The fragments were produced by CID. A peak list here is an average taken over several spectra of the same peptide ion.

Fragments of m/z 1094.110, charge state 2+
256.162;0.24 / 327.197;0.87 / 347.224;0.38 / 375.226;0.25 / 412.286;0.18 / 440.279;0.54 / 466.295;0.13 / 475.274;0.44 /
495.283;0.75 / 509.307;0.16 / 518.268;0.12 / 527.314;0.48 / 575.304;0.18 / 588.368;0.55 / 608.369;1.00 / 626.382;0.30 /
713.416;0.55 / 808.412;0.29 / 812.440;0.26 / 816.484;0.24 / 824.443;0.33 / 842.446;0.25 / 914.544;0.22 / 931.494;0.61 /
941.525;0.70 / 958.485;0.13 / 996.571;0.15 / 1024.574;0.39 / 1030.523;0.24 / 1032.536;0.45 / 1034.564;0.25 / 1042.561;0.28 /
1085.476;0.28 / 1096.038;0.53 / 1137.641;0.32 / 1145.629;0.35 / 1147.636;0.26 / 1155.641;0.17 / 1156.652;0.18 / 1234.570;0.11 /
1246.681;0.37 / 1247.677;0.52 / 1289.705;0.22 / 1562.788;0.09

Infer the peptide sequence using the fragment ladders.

Charge 2+ and m/z 1094.110 put the neutral mass of the precursor at 2186.205 Da.

y ions read from the C-terminal end; the starting point is water plus a proton (19.018):
y(n) 347.224: +328.206 = a stretch that the mass alone does not identify
y(n) 475.274: +128.050 = Q
y(n) 588.368: +113.094 = L/I
y(n) 816.484: +228.116 = a gap that could be D + L/I, or E + V
y(n) 931.494: +115.010 = D
y(n) 1032.536: +101.042 = T
y(n) 1145.629: +113.093 = L/I
y(n) 1246.681: +101.052 = T
What is left from the last y ion to MH+: 940.53 = a stretch that the mass alone does not identify

Starting from a proton (1.007), the b series reads from the N-terminus:
b(n) 256.162: +255.155 = a gap that could be R + V
b(n) 327.197: +71.035 = A
b(n) 440.279: +113.082 = L/I
b(n) 527.314: +87.035 = S
b(n) 626.382: +99.068 = V
b(n) 713.416: +87.034 = S
b(n) 842.446: +129.030 = E
b(n) 941.525: +99.079 = V
b(n) 1042.561: +101.036 = T
b(n) 1155.641: +113.080 = L/I

These singly charged ions give only part of the sequence: {255.155}ALSVSEVTLTD{228.116}LQ{328.206}. Any L could be I.

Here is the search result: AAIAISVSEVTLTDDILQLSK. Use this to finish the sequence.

AAI weighs 255.158, for the gap of 255.155.
DI weighs 228.111, for the gap of 228.116.
LSK weighs 328.211, for the gap of 328.206.
The peptide's calculated mass is 2186.205 Da.

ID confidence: 99%
Matched peaks: 256.16: b3, 327.20: b4, 347.22: y3, 412.29: a5, 440.28: b5, 475.27: y4, 509.31: b6-H2O, 527.31: b6, 588.37: y5, 608.37: b7-H2O, 626.38: b7, 713.42: b8, 816.48: y7, 824.44: b9-H2O, 842.45: b9, 931.49: y8, 941.53: b10, 1024.57: b11-H2O, 1032.54: y9, 1042.56: b11, 1137.64: b12-H2O, 1145.63: y10, 1155.64: b12, 1156.65: b12 13C, 1246.68: y11, 1247.68: y11 13C